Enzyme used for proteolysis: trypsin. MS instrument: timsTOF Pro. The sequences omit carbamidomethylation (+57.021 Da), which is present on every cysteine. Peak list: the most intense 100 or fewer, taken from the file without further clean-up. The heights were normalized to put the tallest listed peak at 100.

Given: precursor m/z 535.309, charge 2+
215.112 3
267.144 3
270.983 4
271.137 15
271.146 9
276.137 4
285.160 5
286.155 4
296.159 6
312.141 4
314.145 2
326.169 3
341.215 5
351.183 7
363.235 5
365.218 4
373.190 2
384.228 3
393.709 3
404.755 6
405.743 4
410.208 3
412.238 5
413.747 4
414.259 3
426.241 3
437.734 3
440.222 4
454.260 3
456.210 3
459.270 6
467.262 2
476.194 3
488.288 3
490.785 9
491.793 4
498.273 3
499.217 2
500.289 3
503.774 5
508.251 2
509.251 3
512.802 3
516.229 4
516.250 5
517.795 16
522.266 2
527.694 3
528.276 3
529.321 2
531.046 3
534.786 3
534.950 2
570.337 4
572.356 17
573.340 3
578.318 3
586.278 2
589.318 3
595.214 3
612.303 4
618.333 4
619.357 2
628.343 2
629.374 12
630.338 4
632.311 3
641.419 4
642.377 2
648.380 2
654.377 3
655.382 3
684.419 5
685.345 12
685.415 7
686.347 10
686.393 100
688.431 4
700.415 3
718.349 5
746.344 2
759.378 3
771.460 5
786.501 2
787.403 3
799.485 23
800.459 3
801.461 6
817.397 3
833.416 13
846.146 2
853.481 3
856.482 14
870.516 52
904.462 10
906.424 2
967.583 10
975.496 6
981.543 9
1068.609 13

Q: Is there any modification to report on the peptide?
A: Nope.

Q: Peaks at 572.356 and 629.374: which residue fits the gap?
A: Gap of 57.018 observed, consistent with residue mass 57.021 for glycine (G).

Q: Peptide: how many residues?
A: The peptide is 11 residues long.

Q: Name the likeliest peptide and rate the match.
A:
- AQALGGILNGR, probability 99%

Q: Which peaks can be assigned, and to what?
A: 686.39 (y7); 870.52 (y9); 799.49 (y8); 572.36 (y5); 271.14 (b3); 629.37 (y6); 981.54 (y10-NH3); 459.27 (y4); 853.48 (y9-NH3); 215.11 (y2-NH3); 384.23 (b4); 498.27 (b6)

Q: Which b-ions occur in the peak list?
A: b3, b4 and b6.

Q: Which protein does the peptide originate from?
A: DNA polymerase III, delta prime subunit domain protein (BruAb1_0999, Q57DD5), residues 268 to 278.